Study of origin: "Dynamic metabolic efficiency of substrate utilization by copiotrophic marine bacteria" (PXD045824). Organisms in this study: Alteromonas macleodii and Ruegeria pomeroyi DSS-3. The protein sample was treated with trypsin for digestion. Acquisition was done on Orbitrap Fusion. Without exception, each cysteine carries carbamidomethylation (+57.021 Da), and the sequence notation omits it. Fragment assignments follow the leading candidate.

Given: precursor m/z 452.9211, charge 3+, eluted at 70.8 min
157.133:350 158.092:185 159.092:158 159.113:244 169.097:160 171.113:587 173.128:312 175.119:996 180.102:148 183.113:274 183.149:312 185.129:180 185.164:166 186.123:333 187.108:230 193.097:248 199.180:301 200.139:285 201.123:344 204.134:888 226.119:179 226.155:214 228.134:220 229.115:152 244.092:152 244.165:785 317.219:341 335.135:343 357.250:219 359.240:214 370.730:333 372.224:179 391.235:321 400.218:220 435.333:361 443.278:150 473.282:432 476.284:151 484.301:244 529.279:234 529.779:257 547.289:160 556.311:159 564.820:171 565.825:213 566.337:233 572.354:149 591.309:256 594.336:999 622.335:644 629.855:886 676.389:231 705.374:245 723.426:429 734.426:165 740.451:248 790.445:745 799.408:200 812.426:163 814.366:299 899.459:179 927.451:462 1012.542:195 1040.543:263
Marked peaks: 204.134 [y2]; 317.219 [y3]; 159.113 [y3++]; 443.278 [y8++]; 564.820 [y10++]; 622.335 [y11++]; 229.115 [b2]; 927.451 [b8]; 1040.543 [b9]; 186.123 [y2-H2O]; 187.108 [y2-NH3]; 556.311 [y10-NH3++]; 201.123 [a2]; 899.459 [a8]; 1012.542 [a9]
Hits:
- IDQDDRIALLGK - 99%
Modified residues: none
Molecular formula: C58H101N17O20
Calculated monoisotopic mass: 1355.7409 Da
Precursor error: +0.4 ppm
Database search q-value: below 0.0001
Protein match: ABC transporter, ATP-binding protein (SPO2446, Q5LQP2)
Precursor neutral mass: 1355.741 Da